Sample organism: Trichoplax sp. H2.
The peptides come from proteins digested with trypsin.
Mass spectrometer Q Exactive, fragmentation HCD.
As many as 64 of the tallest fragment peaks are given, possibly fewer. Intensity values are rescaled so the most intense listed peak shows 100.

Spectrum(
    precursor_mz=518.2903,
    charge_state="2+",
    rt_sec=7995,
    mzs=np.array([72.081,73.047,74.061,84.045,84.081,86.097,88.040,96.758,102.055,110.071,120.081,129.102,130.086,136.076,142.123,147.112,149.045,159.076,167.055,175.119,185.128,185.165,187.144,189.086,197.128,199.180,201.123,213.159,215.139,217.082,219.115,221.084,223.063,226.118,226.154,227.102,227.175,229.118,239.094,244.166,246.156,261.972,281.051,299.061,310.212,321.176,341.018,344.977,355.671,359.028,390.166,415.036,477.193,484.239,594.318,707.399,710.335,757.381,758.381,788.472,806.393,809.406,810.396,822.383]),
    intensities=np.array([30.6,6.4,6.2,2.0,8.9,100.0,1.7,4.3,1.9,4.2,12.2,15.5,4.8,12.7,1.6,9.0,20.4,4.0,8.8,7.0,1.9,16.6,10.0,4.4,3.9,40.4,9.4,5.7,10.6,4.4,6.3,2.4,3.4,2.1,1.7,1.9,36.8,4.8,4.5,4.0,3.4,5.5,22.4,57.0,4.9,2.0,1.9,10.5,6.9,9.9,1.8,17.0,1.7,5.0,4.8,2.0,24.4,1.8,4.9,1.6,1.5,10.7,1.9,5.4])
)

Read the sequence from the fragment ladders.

Precursor (2+) at m/z 518.2903: neutral mass 1034.566 Da.

Reading from the C-terminal end, the y series starts at water plus a proton (19.018):
y1 147.112: +128.094 = K
y3 321.176: +174.064 = a gap consistent with S + S
y4 484.239: +163.063 = Y
y6 710.335: +226.096 = a gap that fits E + P (order open)
y7 809.406: +99.071 = V
From the final y ion to the whole peptide (MH+): 226.17 = a gap consistent with L/I + L/I

The steps fix [226.17]V[226.096]Y[174.064]K, where a mass stands for residues that they leave open.

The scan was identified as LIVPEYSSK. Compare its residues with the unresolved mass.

226.17: LI, 226.168 by calculation
226.096: PE, 226.095 by calculation
174.064: SS, 174.064 by calculation
Total: 1034.565 Da calculated, 1034.566 Da from the precursor.

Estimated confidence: confident, 98%
Identified fragments: [(86.097, "immonium L/I"), (199.180, "a2"), (227.175, "b2"), (72.081, "immonium V"), (710.335, "y6"), (185.165, "int IV-CO"), (129.102, "y1-H2O"), (136.076, "immonium Y"), (809.406, "y7"), (147.112, "y1"), (84.081, "immonium K-NH3"), (355.671, "y6++"), (213.159, "int IV"), (484.239, "y4"), (310.212, "int IVP"), (130.086, "y1-NH3"), (197.128, "int VP"), (84.045, "immonium E-H2O"), (321.176, "y3"), (102.055, "immonium E"), (227.102, "int PE"), (390.166, "int PEY"), (477.193, "int PEYS")]